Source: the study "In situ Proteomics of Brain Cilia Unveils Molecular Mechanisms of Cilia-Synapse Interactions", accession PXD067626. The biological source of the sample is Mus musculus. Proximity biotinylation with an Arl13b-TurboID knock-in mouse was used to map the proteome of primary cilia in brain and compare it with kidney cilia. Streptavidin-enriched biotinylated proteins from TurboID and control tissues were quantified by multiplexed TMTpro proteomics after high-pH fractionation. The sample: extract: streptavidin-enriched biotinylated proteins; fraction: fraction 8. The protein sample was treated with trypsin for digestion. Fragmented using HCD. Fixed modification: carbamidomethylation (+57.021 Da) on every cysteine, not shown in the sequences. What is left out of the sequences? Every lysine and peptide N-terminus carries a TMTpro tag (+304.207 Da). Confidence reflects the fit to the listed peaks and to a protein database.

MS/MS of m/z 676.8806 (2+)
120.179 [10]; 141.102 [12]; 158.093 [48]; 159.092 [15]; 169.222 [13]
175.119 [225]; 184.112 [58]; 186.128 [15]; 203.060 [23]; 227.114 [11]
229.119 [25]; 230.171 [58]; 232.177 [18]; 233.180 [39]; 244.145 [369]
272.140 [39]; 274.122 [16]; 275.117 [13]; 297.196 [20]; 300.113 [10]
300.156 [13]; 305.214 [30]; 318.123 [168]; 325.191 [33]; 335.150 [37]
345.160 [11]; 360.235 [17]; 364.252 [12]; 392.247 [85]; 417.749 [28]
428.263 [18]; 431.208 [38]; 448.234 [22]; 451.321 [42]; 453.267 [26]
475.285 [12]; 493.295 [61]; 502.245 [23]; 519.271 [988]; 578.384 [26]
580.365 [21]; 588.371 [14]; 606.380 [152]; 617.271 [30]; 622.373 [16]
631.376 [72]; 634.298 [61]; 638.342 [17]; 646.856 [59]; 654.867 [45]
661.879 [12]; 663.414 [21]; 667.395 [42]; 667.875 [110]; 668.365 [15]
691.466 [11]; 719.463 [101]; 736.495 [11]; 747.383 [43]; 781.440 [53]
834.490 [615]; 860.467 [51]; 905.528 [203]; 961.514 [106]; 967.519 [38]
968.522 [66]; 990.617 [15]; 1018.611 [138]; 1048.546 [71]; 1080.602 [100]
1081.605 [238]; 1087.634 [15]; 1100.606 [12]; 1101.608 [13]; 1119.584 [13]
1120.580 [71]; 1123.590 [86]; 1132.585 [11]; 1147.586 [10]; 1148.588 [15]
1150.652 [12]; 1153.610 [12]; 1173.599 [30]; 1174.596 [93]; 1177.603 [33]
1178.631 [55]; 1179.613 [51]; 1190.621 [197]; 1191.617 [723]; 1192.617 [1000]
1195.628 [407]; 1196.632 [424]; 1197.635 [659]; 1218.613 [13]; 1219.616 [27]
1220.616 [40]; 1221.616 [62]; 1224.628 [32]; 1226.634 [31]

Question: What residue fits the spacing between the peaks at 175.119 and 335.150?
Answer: Measured gap 160.031 versus residue mass 160.031: a match to cysteine (C) with carbamidomethylation.

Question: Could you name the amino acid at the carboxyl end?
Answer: Arginine (R).

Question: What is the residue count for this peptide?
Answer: Length: 9 residues.

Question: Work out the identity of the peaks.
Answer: y4 = 519.271 | b5 = 834.490 | y1 = 175.119 | b6 = 905.528 | y2-NH3 = 318.123 | b3 = 606.380 | b7 = 1018.611 | precursor-H2O(2+) = 667.875 | y8 = 961.514 | b4 = 719.463 | b1 = 392.247 | y5 = 634.298 | b2 = 493.295 | y7 = 860.467 | y1-NH3 = 158.093 | y6 = 747.383 | y3-NH3 = 431.208 | y2 = 335.150 | y5-NH3 = 617.271 | intact tag = 305.214 | a3 = 578.384 | y4-NH3 = 502.245 | y3 = 448.234 | a7 = 990.617 | precursor-NH3(2+) = 668.365 | b3-H2O = 588.371 | internal IDA = 300.156 | b2-H2O = 475.285 | a1 = 364.252 | internal ALC = 345.160 | a4 = 691.466

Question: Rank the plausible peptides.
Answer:
1. STLIDALCR: 99%

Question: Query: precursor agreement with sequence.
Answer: The m/z should be 676.8800 in theory, so the error is +0.9 ppm.

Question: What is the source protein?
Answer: Tripeptidyl-peptidase 2 (Tpp2, Q64514), residues 1131 to 1139.

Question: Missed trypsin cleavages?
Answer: None present.

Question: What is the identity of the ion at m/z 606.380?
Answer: At m/z 606.380 the ion is b3, which denotes the first 3 residues (STL), charge 1+.